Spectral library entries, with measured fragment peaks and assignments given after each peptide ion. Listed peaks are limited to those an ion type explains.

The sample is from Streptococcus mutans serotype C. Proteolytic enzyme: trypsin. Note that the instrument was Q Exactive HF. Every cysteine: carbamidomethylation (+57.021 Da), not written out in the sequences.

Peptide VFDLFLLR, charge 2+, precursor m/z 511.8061
(72.081,704) [imm V],
(86.097,424) [imm L/I],
(120.081,1000) [imm F],
(158.093,23) [y1-NH3],
(175.119,186) [y1],
(201.123,42) [internal DL-CO],
(219.149,498) [a2],
(229.118,41) [internal DL],
(247.143,94) [b2],
(261.159,34) [internal LF],
(263.100,22) [internal FD],
(288.204,33) [y2],
(362.170,131) [b3],
(376.188,118) [internal FDL],
(401.286,93) [y3],
(548.356,281) [y4],
(661.437,330) [y5],
(776.464,679) [y6],
(923.529,191) [y7]
How sure: very strong

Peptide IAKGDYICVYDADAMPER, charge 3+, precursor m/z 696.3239
(157.134,124) [a2],
(175.118,419) [y1],
(185.129,137) [b2],
(302.098,149) [internal DAD],
(384.188,193) [y3-NH3],
(401.215,644) [y3],
(449.201,135) [internal GDYI],
(603.287,1000) [y5],
(648.332,180) [b6],
(718.320,502) [y6],
(761.413,415) [b7],
(789.352,771) [y7],
(904.375,805) [y8],
(1067.438,739) [y9]
How sure: very strong

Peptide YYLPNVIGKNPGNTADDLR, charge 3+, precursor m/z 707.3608
(175.118,67) [y1],
(186.122,166) [internal GK],
(212.102,495) [internal PN],
(288.201,668) [y2],
(299.137,1000) [a2],
(299.205,39) [internal IGK],
(311.169,502) [internal PNV],
(327.132,520) [b2],
(327.199,46) [internal NVI],
(403.228,130) [y3],
(413.252,52) [internal IGKN],
(424.255,146) [internal LPNV],
(589.286,57) [y5],
(685.844,44) [y13 2+],
(690.334,54) [y6],
(804.385,134) [y7],
(840.935,262) [y16 2+],
(861.400,176) [y8],
(940.431,46) [y9-H2O],
(958.454,754) [y9],
(1072.498,260) [y10],
(1257.610,337) [y12],
(1370.700,133) [y13]
How sure: very strong